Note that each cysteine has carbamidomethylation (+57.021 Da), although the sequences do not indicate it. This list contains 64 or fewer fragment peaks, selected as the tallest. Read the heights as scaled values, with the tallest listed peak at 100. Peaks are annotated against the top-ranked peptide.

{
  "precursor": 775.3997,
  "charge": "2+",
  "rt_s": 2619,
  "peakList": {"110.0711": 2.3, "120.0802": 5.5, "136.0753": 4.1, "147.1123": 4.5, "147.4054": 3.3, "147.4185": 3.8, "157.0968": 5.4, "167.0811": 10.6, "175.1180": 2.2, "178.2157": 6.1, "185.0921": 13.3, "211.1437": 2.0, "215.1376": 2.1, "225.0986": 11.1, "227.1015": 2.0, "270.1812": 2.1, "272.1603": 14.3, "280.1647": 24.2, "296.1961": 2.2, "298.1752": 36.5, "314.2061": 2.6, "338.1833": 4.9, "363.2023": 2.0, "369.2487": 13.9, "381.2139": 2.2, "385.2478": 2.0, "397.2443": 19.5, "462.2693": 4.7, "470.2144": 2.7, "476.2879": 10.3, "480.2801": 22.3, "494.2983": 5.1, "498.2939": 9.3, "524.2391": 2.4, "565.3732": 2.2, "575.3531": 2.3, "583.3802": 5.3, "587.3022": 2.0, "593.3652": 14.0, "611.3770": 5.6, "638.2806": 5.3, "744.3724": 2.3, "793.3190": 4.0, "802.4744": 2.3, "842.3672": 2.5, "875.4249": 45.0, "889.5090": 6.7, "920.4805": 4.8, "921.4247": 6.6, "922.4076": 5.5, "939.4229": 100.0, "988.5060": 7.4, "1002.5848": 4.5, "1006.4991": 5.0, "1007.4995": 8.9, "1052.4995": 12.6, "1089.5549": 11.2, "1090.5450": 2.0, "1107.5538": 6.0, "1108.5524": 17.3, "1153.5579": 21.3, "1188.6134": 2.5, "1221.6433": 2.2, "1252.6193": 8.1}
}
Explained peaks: imm(F) (120.0802); y1 (147.1123); a2 (157.0968); b2-H2O (167.0811); b2 (185.0921); int(LP) (211.1437); int(TL) (215.1376); a3 (270.1812); b3-H2O (280.1647); int(LVT-H2O) (296.1961); b3 (298.1752); int(LVT) (314.2061); a4 (369.2487); b4 (397.2443); y8^2+ (470.2144); b5-H2O (480.2801); b5 (498.2939); y4 (524.2391); a6 (583.3802); b6-H2O (593.3652); b6 (611.3770); y5 (638.2806); y7 (842.3672); y8-CH4SO (875.4249); y8-H2O (921.4247); y8-NH3 (922.4076); y8 (939.4229); y9-CH4SO (988.5060); y9 (1052.4995); y10-CH4SO (1089.5549); y10-CH4SO 13C (1090.5450); y10 (1153.5579); y11-CH4SO (1188.6134); y11 (1252.6193)
Best candidate: PSLVTLPGFNTM[+15.9949]EK
How sure: 0.99
Alternative assignments: none
Modifications: oxidation on M12
Monoisotopic mass: 1548.7858 Da
Precursor error: -0.6 ppm
Neutral mass: 1548.785 Da

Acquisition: Spectra were recorded on Orbitrap Fusion ETD using HCD fragmentation. Origin: chemical peptide synthesis.